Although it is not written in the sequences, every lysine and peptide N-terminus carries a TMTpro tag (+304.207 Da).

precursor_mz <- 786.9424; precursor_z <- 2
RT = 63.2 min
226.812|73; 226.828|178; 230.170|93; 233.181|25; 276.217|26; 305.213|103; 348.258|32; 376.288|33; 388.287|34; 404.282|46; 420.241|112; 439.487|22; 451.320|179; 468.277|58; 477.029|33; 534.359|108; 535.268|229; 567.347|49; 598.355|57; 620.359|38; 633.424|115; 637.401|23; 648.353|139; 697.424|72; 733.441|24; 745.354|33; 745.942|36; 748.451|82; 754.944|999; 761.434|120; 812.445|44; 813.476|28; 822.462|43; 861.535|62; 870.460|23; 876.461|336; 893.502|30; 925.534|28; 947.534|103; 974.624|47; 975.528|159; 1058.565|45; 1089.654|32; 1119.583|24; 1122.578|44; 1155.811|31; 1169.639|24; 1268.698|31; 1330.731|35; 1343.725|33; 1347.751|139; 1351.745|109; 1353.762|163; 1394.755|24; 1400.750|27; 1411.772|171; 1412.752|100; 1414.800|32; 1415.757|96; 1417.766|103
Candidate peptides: {"DDIIDVM[Oxidation]K": "99%"}
Molecular formula: C56[13C]14H119N11[15N]4O22S
Matched intensity: 61%
Backbone bonds with an ion: 7 of 7
Neutral mass: 1571.870 Da
Order not shown by the fragments: none
Ions assigned: 305.213 cleaved tag; 420.241 b1; 451.320 y1; 534.359 y2-CH4SO; 535.268 b2; 598.355 y2; 620.359 a3; 633.424 y3-CH4SO; 648.353 b3; 697.424 y3; 733.441 a4; 748.451 y4-CH4SO; 754.944 precursor-CH4SO++; 761.434 b4; 812.445 y4; 861.535 y5-CH4SO; 876.461 b5; 925.534 y5; 947.534 a6; 974.624 y6-CH4SO; 975.528 b6; 1058.565 b7-CH4SO; 1122.578 b7

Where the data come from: Protein digestion was performed with trypsin. The instrument was Orbitrap Fusion Lumos.